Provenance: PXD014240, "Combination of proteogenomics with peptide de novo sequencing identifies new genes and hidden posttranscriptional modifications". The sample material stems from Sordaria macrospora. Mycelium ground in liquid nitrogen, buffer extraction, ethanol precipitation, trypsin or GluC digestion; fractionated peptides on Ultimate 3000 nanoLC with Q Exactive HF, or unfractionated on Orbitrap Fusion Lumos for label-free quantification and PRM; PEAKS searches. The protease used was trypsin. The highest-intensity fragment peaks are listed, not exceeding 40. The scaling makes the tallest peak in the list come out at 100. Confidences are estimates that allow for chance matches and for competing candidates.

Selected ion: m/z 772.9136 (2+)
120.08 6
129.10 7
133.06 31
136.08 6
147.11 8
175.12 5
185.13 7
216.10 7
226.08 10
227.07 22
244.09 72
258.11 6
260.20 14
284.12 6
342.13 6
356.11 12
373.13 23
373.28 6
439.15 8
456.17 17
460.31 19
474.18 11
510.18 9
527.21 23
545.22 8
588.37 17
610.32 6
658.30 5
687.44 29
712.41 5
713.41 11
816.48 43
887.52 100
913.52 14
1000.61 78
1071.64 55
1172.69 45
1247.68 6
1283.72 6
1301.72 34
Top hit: DQETALAEVQSILK (confidence 0.99)
Modifications: none; Chemical formula: C66H113N17O25; Calculated mass: 1543.8094 Da; Bonds covered: 12 of 13; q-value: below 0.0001; Order not shown by the fragments: D1-Q2
Peak assignments: 129.10 = y1-H2O, 147.11 = y1, 185.13 = internal-AL, 216.10 = a2, 226.08 = b2-H2O, 227.07 = b2-NH3, 244.09 = b2, 258.11 = internal-QE, 260.20 = y2, 356.11 = b3-NH3, 373.13 = b3, 373.28 = y3, 456.17 = b4-H2O, 460.31 = y4, 474.18 = b4, 527.21 = b5-H2O, 545.22 = b5, 588.37 = y5, 658.30 = b6, 687.44 = y6, 816.48 = y7, 887.52 = y8, 1000.61 = y9, 1071.64 = y10, 1172.69 = y11, 1283.72 = y12-H2O, 1301.72 = y12